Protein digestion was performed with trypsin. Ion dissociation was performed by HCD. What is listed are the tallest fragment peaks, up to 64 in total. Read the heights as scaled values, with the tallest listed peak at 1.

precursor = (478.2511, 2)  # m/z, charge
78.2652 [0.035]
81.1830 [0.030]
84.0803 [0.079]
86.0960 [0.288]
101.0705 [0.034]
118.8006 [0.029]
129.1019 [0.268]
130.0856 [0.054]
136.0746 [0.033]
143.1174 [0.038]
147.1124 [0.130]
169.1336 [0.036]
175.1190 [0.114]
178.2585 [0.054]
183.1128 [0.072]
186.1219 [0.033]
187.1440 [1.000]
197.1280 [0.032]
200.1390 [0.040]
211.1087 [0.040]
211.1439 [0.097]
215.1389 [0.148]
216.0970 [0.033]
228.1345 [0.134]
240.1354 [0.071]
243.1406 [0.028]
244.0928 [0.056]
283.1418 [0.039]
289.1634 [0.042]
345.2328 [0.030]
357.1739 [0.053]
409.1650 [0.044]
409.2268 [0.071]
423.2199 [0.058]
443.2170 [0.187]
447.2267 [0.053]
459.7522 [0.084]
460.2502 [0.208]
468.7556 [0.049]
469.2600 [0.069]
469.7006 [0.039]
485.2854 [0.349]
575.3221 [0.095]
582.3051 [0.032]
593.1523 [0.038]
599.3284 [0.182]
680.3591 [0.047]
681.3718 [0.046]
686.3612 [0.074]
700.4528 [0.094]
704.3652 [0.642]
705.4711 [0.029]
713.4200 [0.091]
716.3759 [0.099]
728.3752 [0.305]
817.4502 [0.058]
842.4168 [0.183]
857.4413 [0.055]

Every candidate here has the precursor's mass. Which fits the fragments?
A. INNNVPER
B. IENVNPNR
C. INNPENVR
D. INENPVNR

Choice D (INENPVNR). The b and y ion matches total 4 for A, 5 for B, 4 for C and 9 for D.

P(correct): 99%
Annotated peaks:
* 175.1190 = y1
* 289.1634 = y2
* 485.2854 = y4
* 243.1406 = y4 2+
* 599.3284 = y5
* 728.3752 = y6
* 842.4168 = y7
* 228.1345 = b2
* 357.1739 = b3
* 582.3051 = y5-NH3
* 211.1087 = b2-NH3
* 200.1390 = a2
* 86.0960 = immonium L/I